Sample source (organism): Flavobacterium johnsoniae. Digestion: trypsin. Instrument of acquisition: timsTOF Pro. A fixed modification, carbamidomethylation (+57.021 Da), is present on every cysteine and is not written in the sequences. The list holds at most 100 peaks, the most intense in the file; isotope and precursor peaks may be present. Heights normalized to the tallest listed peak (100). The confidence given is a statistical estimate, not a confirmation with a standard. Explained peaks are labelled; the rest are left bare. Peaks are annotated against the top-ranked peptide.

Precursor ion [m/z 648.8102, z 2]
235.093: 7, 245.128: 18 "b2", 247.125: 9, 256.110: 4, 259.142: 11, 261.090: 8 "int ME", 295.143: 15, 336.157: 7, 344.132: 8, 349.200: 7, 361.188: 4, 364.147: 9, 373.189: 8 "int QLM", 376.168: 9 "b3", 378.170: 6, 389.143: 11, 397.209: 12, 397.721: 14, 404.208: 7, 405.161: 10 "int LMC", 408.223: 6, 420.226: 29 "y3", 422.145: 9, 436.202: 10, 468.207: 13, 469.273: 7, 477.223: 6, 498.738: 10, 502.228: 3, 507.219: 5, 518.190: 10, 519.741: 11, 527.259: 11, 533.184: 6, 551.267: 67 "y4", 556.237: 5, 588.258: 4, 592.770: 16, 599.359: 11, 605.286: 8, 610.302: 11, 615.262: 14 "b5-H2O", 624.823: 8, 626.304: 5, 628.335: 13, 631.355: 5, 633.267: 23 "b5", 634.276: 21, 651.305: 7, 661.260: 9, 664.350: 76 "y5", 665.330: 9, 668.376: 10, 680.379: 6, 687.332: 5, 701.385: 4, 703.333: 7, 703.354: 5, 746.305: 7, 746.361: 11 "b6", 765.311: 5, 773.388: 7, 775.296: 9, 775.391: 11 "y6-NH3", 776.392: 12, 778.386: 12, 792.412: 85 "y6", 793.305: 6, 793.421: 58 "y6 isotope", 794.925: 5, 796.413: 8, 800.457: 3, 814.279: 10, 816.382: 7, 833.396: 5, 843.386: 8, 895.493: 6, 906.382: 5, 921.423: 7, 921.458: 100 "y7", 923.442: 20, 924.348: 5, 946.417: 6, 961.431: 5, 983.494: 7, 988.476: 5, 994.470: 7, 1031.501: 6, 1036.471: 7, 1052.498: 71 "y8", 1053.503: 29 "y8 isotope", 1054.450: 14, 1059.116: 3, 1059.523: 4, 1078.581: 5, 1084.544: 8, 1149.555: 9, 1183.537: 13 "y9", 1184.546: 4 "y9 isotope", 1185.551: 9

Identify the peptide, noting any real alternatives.
IMMEQLMCIK
Assignment confidence: secure

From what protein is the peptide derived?
Delta-aminolevulinic acid dehydratase (SAMN05444388_108133, A0A1M5RFL4), residues 301 to 310.

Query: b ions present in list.
b2, b3, b5 and b6.

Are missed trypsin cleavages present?
Zero missed sites.

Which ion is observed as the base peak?
The ion observed at m/z 921.458 is y7. It represents the last 7 residues (EQLMCIK), charge 1+.